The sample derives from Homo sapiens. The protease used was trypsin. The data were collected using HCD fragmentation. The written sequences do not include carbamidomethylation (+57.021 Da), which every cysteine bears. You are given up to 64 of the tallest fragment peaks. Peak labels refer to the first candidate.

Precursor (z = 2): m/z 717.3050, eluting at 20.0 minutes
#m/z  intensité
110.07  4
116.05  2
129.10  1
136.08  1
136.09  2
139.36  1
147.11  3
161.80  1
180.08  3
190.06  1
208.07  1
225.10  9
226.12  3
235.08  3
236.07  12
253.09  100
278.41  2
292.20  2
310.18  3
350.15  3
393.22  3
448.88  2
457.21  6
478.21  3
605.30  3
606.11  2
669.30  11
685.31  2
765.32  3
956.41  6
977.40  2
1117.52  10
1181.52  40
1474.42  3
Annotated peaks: [(147.11, "y1"), (310.18, "y2"), (457.21, "y3"), (669.30, "y5"), (956.41, "y8"), (1181.52, "y10"), (253.09, "b2"), (350.15, "b3"), (478.21, "b4"), (765.32, "b7"), (977.40, "b9"), (129.10, "y1-H2O"), (393.22, "y3-CH4SO"), (1117.52, "y10-CH4SO"), (235.08, "b2-H2O"), (225.10, "a2"), (685.31, "p-CH4SO 2+"), (226.12, "internal PQ"), (110.07, "Imm-H"), (136.08, "Imm-Y")]
Likeliest peptide: DHPQGTEPDM[Oxidation]YK (prob. 99%)
Chemical formula: C60H88N16O23S; Error: +1.8 ppm; Protein's organism: Homo sapiens; Residues whose order the peaks leave open: D1-H2, G5-E7, P8-D9